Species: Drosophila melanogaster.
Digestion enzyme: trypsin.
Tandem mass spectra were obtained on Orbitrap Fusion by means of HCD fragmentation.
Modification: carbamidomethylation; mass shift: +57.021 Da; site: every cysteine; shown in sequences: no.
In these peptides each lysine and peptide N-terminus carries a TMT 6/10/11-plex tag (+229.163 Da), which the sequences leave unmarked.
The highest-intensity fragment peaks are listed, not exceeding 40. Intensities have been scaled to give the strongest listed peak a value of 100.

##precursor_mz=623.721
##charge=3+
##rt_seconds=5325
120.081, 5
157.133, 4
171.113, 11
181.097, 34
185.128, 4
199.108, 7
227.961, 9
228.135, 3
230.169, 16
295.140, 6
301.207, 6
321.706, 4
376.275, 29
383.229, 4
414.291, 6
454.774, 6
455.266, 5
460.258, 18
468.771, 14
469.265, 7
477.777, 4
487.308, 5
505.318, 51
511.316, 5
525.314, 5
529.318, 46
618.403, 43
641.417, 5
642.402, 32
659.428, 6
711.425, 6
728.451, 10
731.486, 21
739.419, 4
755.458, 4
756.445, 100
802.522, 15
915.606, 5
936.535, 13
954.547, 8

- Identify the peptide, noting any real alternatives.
  1. ALN[Deamidated]LNPTLALIEK, 99%

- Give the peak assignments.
  376.275 → y1
505.318 → y2
618.403 → y3
731.486 → y4
802.522 → y5
915.606 → y6
301.207 → b1
414.291 → b2
529.318 → b3
642.402 → b4
756.445 → b5
954.547 → b7
487.308 → y2-H2O
739.419 → b5-NH3
936.535 → b7-H2O
728.451 → a5
157.133 → int. LA-CO
171.113 → int. PT-CO
181.097 → int. PT-H2O
185.128 → int. LA
199.108 → int. PT
228.135 → int. LN
383.229 → int. PTLA
230.169 → cleaved tag

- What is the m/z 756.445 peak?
  The peak at m/z 756.445 comes from b5, that is, the first 5 residues (ALNLN), charge 1+.

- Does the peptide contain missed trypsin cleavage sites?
  Missed sites: 0.